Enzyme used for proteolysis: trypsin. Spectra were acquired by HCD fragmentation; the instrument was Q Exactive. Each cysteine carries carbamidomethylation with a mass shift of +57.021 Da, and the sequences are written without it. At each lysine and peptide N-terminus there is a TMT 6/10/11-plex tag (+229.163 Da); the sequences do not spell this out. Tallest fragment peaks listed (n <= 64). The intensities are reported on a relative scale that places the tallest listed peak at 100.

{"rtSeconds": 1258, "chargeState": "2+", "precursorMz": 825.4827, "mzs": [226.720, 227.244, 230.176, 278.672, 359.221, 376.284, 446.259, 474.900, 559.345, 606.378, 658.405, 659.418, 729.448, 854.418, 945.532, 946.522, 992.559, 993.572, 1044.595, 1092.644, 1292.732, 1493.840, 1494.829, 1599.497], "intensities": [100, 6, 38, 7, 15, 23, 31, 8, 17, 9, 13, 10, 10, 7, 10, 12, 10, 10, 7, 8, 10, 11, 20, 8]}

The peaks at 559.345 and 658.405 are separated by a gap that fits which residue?
With a residue mass of 99.068, valine (V) matches the gap of 99.060.

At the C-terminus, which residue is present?
It is lysine (K).

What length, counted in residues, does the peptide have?
Its length is 11 residues.

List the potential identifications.
ESIVASEVTEK - 99%

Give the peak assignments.
tag ion = 230.176; b1 = 359.221; y1 = 376.284; b2 = 446.259; b3 = 559.345; y3 = 606.378; b4 = 658.405; b4 isotope = 659.418; b5 = 729.448; b7 = 945.532; y7 = 992.559; y7 isotope = 993.572; b8 = 1044.595

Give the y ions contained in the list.
y1, y3 and y7.

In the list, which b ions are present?
b1, b2, b3, b4, b5, b7 and b8.